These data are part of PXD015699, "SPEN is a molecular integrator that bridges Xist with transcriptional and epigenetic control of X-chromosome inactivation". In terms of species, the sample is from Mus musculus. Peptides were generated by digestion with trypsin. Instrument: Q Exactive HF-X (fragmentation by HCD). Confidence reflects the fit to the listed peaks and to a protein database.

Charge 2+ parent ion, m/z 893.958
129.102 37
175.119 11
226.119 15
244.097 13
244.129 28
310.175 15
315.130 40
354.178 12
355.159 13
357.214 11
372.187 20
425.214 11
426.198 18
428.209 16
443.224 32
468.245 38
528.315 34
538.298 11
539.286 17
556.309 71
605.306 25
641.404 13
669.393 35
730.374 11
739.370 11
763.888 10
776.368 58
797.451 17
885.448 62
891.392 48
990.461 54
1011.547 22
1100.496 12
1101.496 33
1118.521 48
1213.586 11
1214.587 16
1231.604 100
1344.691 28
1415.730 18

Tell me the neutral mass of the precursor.
1785.901 Da, i.e. (m/z − 1.00728) × 2.

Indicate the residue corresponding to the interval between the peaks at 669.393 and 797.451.
A residue mass of 128.059, that of glutamine (Q), matches the observed gap of 128.058.

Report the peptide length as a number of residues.
Residue count: 16.

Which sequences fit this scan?
KDQAILQVDGNHGTYK
Posterior probability: 99%
Alternative assignments: none found

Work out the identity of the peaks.
129.102 (y1-H2O) | 226.119 (b2-H2O) | 244.129 (b2) | 310.175 (y2) | 315.130 (internal-DQA) | 354.178 (b3-H2O) | 355.159 (b3-NH3) | 372.187 (b3) | 425.214 (b4-H2O) | 426.198 (b4-NH3) | 443.224 (b4) | 468.245 (y4) | 528.315 (a5) | 538.298 (b5-H2O) | 539.286 (b5-NH3) | 556.309 (b5) | 605.306 (y5) | 669.393 (b6) | 730.374 (b14-H2O(2+)) | 739.370 (b14(2+)) | 763.888 (y14-NH3(2+)) | 776.368 (y7) | 797.451 (b7) | 885.448 (p-NH3(2+)) | 891.392 (y8) | 990.461 (y9) | 1011.547 (b9) | 1101.496 (y10-NH3) | 1118.521 (y10) | 1213.586 (y11-H2O) | 1214.587 (y11-NH3) | 1231.604 (y11) | 1344.691 (y12) | 1415.730 (y13)